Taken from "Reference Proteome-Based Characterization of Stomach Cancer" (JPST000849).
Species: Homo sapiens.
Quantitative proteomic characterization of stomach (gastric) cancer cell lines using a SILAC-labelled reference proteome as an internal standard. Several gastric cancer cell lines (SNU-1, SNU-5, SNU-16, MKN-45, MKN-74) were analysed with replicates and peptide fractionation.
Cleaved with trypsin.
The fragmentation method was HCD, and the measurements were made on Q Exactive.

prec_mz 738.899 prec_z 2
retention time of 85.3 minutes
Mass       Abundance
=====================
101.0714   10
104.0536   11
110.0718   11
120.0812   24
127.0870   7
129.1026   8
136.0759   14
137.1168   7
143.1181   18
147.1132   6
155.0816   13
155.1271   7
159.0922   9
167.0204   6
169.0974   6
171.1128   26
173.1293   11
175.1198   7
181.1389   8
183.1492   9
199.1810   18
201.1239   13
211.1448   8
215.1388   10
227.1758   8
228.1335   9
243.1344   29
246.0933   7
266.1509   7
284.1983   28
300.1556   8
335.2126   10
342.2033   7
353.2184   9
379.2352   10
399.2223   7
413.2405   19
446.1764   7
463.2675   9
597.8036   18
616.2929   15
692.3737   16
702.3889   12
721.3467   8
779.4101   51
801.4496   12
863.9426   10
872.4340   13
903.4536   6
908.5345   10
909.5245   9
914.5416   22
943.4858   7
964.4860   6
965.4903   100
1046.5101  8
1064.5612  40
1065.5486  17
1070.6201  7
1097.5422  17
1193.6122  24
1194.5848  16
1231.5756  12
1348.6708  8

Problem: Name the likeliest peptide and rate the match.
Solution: GILEVWSTQQGPR[+6.0201] (prob. 0.99)

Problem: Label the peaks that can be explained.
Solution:
- y1 +R[+6.0201], 181.14
- y3 +GP, 335.21
- y4 +Q, 463.27
- y6 +TQ, 692.37
- y7 +S, 779.41
- y8 +W, 965.49
- y9 +V, 1064.56
- y10 +E, 1193.61
- b2 +GI, 171.11
- b3 +L, 284.20
- b4 +E, 413.24
- a2, 143.12
- internal-LEV, 342.20
- Q immonium, 101.07
- W immonium, 159.09

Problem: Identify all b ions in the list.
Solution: b2, b3 and b4.

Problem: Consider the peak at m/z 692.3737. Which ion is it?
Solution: That's y6 at m/z 692.3737, in other words the last 6 residues (TQQGPR), charge 1+.

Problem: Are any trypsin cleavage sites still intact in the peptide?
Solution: None present.

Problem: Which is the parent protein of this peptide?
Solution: Rab3 GTPase-activating protein non-catalytic subunit (RAB3GAP2, Q9H2M9), residues 473 to 485.